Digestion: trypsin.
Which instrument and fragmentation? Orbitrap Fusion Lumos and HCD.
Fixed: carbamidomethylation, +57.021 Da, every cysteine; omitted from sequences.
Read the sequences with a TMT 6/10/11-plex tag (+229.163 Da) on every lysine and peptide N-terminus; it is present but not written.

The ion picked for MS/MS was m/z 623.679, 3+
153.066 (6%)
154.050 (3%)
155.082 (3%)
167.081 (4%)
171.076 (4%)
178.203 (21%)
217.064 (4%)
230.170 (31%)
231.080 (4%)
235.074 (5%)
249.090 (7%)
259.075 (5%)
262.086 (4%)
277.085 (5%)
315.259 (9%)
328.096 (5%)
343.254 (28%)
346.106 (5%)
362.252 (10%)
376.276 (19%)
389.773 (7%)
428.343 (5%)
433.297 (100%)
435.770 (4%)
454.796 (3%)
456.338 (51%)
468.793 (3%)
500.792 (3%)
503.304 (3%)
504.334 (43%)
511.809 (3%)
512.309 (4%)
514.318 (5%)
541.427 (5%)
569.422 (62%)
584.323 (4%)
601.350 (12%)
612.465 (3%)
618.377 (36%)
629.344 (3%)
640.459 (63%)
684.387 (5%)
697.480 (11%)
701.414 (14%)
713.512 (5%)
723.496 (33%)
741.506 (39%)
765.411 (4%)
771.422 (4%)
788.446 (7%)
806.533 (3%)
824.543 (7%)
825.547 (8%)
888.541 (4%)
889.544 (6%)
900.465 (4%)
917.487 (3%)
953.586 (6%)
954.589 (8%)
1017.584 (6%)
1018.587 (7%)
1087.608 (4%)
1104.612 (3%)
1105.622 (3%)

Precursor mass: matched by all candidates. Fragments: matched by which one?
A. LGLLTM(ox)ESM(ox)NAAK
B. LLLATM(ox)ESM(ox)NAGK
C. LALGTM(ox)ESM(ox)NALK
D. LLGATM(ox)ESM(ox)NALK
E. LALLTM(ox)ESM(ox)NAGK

B: LLLATM(ox)ESM(ox)NAGK. Series b and y, matched ions: 2 for A, 13 for B, 2 for C, 3 for D and 11 for E.

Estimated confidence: high, 99%
Fragment assignments: int(SM(ox)-H2O) at 217.06, cleaved tag at 230.17, int(TM(ox)-H2O) at 231.08, int(SM(ox)) at 235.07, int(TM(ox)) at 249.09, int(M(ox)E-H2O) at 259.08, int(M(ox)N) at 262.09, int(M(ox)E) at 277.09, a1 at 315.26, b1 at 343.25, y1 at 376.28, a2 at 428.34, y2 at 433.30, b2 at 456.34, y3 at 504.33, a3 at 541.43, b3 at 569.42, y4-NH3 at 601.35, a4 at 612.47, y4 at 618.38, b4 at 640.46, y5-CH4SO at 701.41, a5 at 713.51, b5-H2O at 723.50, b5 at 741.51, y5 at 765.41, y6-CH4SO at 788.45, b6-CH4SO at 824.54, b6-CH4SO 13C at 825.55, b6 at 888.54, y7-CH4SO at 917.49, b7-CH4SO at 953.59, b7 at 1017.58, b7 13C at 1018.59, b8 at 1104.61, b8 13C at 1105.62